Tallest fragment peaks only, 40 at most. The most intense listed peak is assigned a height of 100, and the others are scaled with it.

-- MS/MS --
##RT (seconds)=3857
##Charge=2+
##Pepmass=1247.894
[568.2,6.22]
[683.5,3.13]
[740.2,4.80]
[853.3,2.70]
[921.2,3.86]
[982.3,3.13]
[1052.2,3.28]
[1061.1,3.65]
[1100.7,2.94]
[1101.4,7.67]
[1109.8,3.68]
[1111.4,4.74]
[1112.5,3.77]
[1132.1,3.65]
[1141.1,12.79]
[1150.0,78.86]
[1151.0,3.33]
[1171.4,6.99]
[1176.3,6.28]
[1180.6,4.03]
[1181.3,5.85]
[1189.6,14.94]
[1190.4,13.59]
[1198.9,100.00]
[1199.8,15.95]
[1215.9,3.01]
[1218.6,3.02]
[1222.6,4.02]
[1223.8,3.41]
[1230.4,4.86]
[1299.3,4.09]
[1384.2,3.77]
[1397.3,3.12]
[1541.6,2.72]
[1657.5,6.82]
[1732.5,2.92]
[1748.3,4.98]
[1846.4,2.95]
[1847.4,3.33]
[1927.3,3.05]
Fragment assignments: [(568.2, "y4"), (740.2, "y6 +GD"), (921.2, "y7 +T[+79.9663]"), (1384.2, "y10 +S[+79.9663]S[+79.9663]E"), (1846.4, "y14"), (1052.2, "y17^2 +EGA"), (1109.8, "y18^2 +D"), (853.3, "b8"), (982.3, "b9 +E"), (1111.4, "b10 +E"), (1100.7, "y18-H2O^2"), (1657.5, "b14-H3PO4"), (1198.9, "precursor-H3PO4^2"), (1112.5, "b10 13C"), (1847.4, "y14 13C")]
First choice: FEDEGAGFEES[+79.9663]S[+79.9663]ET[+79.9663]GDYEEK [very likely, 90%]
Elemental formula: C95H134N21O52P3
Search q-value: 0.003
Taxon: Mus musculus
Stretches of unproven order: F1-E2, E4-A6, G7-F8, S11-E13, G15-D16, Y17-K20

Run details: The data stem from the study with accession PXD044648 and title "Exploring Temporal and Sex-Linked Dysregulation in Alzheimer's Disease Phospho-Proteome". The material is from Mus musculus. Global hippocampal phosphoproteome profiling of the 5XFAD familial Alzheimer's disease mouse model versus wild-type mice across three ages (three, six and nine months) with equal numbers of males and females. These runs belong to the nine-month time point. Protease: trypsin. Instrument used: LTQ Orbitrap Elite. Fragmentation used: CID. Fragment m/z values are accurate only to about 0.5.